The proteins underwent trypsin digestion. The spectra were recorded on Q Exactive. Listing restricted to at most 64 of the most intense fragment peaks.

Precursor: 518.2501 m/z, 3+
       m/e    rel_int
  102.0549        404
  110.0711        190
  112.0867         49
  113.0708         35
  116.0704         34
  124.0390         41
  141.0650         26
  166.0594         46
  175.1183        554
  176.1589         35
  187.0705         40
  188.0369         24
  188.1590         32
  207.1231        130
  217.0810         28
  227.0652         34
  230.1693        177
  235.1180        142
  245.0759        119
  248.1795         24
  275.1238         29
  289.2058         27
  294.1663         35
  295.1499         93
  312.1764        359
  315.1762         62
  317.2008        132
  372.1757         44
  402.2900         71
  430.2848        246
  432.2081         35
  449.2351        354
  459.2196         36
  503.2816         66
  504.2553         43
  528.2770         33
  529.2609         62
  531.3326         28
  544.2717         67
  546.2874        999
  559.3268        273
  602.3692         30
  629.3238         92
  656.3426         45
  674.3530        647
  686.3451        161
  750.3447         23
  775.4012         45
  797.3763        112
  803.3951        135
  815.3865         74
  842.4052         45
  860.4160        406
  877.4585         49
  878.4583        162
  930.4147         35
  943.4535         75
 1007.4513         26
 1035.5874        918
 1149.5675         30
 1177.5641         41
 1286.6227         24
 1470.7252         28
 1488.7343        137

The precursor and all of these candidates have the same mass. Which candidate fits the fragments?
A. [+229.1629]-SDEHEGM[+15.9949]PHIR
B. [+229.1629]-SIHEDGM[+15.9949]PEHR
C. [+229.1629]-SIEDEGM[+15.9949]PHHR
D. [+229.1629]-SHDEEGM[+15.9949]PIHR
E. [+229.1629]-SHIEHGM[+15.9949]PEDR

Candidate C. The b and y ion matches total 2 for A, 4 for B, 12 for C, 3 for D and 2 for E.

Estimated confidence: near certain, 99%
Annotation:
- 546.2874: y4
- 674.3530: b4
- 175.1183: y1
- 860.4160: b6
- 102.0549: Imm-E
- 312.1764: y2
- 449.2351: y3
- 559.3268: b3
- 430.2848: b2
- 110.0711: Imm-H
- 230.1693: whole tag
- 686.3451: y6-64
- 235.1180: PH internal
- 803.3951: b5
- 317.2008: b1
- 207.1231: PH-28 internal
- 245.0759: ED internal
- 295.1499: y2-17
- 629.3238: y5-64
- 943.4535: b7-64
- 815.3865: y7-64
- 402.2900: a2
- 529.2609: y4-17
- 112.0867: Imm-R-17
- 775.4012: a5
- 842.4052: b6-18
- 656.3426: b4-18
- 372.1757: PHH internal
- 1177.5641: b9-64
- 187.0705: EG internal
- 294.1663: y2-18
- 432.2081: y3-17
- 930.4147: y8-64
- 227.0652: ED-18 internal
- 528.2770: y4-18
- 275.1238: HH internal
- 531.3326: a3
- 217.0810: ED-28 internal
- 289.2058: a1
- 1007.4513: b7
- 750.3447: y6